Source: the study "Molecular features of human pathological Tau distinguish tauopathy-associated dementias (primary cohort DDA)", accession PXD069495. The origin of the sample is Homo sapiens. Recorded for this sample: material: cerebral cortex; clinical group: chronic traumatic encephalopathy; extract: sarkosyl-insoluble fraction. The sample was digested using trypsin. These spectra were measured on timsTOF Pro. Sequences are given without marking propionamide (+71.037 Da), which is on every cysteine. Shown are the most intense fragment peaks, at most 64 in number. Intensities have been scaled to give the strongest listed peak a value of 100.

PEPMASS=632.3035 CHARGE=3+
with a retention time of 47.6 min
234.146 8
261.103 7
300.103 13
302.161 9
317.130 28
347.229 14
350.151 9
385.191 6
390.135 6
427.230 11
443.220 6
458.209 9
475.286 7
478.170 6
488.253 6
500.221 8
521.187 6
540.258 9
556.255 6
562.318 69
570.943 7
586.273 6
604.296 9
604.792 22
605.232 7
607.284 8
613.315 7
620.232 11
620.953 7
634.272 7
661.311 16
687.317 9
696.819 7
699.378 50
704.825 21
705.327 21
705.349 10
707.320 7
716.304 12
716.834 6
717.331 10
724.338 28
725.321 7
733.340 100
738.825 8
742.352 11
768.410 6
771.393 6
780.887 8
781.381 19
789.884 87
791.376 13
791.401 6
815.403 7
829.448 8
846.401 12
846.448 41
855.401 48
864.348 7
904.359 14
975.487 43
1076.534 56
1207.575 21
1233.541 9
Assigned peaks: y2 234.146; b3-NH3 300.103; b3 317.130; y3 347.229; y4 475.286; y8²⁺ 488.253; internal FHSQ 500.221; b6-H2O 556.255; y5 562.318; y10²⁺ 604.296; y11²⁺ 661.311; y6 699.378; y12²⁺ 704.825; y12²⁺ iso1 705.327; y13-H2O²⁺ 724.338; y13²⁺ 733.340; y14-H2O²⁺ 780.887; y14²⁺ 789.884; y15-H2O²⁺ 846.401; y7 846.448; y15²⁺ 855.401; y8 975.487; y9 1076.534; y10 1207.575
Suggested sequence: GQMLGSNMTEFHSQISK - very high, 99%
PTMs: none
Calculated mass: 1893.8713 Da
Error: +9.1 ppm
Protein's organism: Homo sapiens
Precursor neutral mass: 1893.889 Da
Peptide ends: one end was not made by the enzyme
Residues the ladder does not order: G1-Q2, S16-K17